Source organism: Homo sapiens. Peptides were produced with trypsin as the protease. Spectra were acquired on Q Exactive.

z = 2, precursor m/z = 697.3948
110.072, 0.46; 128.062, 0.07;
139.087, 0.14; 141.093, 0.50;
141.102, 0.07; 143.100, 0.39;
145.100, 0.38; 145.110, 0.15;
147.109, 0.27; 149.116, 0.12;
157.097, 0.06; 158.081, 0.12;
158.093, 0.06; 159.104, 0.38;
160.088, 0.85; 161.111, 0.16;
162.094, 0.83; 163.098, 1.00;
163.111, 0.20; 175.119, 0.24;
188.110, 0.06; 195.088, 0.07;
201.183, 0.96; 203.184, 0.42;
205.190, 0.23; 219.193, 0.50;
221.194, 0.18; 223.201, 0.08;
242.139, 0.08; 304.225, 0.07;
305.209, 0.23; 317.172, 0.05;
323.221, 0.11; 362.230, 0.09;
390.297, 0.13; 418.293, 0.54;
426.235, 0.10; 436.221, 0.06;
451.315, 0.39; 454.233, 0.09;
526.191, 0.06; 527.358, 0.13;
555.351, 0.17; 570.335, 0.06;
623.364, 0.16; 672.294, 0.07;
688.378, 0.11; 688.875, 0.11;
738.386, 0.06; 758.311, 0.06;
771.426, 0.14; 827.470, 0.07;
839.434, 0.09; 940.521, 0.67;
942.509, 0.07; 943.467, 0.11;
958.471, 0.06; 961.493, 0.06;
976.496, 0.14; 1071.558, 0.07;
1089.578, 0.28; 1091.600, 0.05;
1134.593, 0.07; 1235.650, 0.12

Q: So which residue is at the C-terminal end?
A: Lysine [K].

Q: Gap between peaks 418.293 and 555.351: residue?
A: Taking the difference yields 137.058, in agreement with histidine (H), residue mass 137.059.

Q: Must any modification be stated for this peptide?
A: Reportable modification: yes; an iTRAQ 8-plex tag on the N-terminus and an iTRAQ 8-plex tag on K7.

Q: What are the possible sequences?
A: (+304.21)-LHTDGDK(+304.21)
Confidence in the match: 98%

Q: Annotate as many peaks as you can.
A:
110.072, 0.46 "imm H"; 128.062, 0.07 "n/a";
139.087, 0.14 "n/a"; 141.093, 0.50 "n/a";
141.102, 0.07 "n/a"; 143.100, 0.39 "n/a";
145.100, 0.38 "n/a"; 145.110, 0.15 "n/a";
147.109, 0.27 "n/a"; 149.116, 0.12 "n/a";
157.097, 0.06 "n/a"; 158.081, 0.12 "n/a";
158.093, 0.06 "n/a"; 159.104, 0.38 "n/a";
160.088, 0.85 "n/a"; 161.111, 0.16 "n/a";
162.094, 0.83 "n/a"; 163.098, 1.00 "n/a";
163.111, 0.20 "n/a"; 175.119, 0.24 "n/a";
188.110, 0.06 "n/a"; 195.088, 0.07 "n/a";
201.183, 0.96 "n/a"; 203.184, 0.42 "n/a";
205.190, 0.23 "n/a"; 219.193, 0.50 "n/a";
221.194, 0.18 "n/a"; 223.201, 0.08 "n/a";
242.139, 0.08 "n/a"; 304.225, 0.07 "n/a";
305.209, 0.23 "intact tag"; 317.172, 0.05 "n/a";
323.221, 0.11 "n/a"; 362.230, 0.09 "n/a";
390.297, 0.13 "a1"; 418.293, 0.54 "b1";
426.235, 0.10 "n/a"; 436.221, 0.06 "n/a";
451.315, 0.39 "y1"; 454.233, 0.09 "n/a";
526.191, 0.06 "n/a"; 527.358, 0.13 "a2";
555.351, 0.17 "b2"; 570.335, 0.06 "n/a";
623.364, 0.16 "y3"; 672.294, 0.07 "n/a";
688.378, 0.11 "n/a"; 688.875, 0.11 "precursor-NH3++";
738.386, 0.06 "y4"; 758.311, 0.06 "n/a";
771.426, 0.14 "b4"; 827.470, 0.07 "n/a";
839.434, 0.09 "y5"; 940.521, 0.67 "n/a";
942.509, 0.07 "n/a"; 943.467, 0.11 "b6";
958.471, 0.06 "y6-H2O"; 961.493, 0.06 "n/a";
976.496, 0.14 "y6"; 1071.558, 0.07 "n/a";
1089.578, 0.28 "n/a"; 1091.600, 0.05 "n/a";
1134.593, 0.07 "n/a"; 1235.650, 0.12 "n/a"

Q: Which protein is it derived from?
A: Complement component 1 Q subcomponent-binding protein, mitochondrial (C1QBP, Q07021), residues 74 to 80.

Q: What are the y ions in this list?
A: y1, y3, y4, y5 and y6.

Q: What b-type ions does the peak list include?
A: b1, b2, b4 and b6.

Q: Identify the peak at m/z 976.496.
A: m/z 976.496 = y6; the last 6 residues (HTDGDK), charge 1+.